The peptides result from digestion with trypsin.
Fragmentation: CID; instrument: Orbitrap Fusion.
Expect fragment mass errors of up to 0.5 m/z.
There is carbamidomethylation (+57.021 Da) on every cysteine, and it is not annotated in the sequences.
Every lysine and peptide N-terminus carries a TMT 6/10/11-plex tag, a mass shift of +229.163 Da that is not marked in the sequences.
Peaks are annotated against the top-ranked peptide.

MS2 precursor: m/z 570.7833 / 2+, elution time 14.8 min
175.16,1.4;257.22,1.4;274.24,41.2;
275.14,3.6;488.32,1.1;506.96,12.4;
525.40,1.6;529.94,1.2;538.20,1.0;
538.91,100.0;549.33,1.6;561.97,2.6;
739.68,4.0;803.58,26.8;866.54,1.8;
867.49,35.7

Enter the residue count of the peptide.
7 amino acid residues.

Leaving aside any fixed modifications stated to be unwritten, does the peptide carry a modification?
Yes, this peptide has oxidation on M1 and oxidation on M2.

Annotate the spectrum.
{"y1": 175.16, "y2": 274.24, "b5": 867.49, "parent-H2O 2+": 561.97}

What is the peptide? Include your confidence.
M(ox)M(ox)EVDVR, secure

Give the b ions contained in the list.
b5.